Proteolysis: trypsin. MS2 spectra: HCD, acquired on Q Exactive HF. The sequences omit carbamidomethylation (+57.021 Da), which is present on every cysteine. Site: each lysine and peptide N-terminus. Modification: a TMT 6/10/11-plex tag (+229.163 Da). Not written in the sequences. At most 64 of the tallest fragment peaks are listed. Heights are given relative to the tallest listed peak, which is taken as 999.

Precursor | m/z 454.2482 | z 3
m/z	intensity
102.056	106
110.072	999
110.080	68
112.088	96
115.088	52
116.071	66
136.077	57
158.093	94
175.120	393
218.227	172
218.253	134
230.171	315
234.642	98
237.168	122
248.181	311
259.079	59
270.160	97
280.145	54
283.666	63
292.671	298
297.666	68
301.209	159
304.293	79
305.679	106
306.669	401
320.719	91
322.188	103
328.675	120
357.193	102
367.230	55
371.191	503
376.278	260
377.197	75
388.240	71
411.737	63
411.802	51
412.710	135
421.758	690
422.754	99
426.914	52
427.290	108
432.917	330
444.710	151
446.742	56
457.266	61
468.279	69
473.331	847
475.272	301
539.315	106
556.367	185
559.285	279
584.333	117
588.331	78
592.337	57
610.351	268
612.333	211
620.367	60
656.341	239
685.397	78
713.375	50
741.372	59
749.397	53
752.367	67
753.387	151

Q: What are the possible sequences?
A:
1. GTSHEM(ox)PK, firm

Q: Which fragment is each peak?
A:
102.056,imm. E
110.072,imm. H
230.171,cleaved tag
237.168,y2 2+
297.666,b4-H2O 2+
306.669,b4 2+
371.191,b5 2+
376.278,y1
388.240,b2
432.917,parent-CH4SO 3+
444.710,b6 2+
457.266,b3-H2O
473.331,y2
475.272,b3
556.367,y3-CH4SO
584.333,a4
612.333,b4
620.367,y3
713.375,a5
741.372,b5
749.397,y4

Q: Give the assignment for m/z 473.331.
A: The identity of the m/z 473.331 peak is y2: the last 2 residues (PK), charge 1+.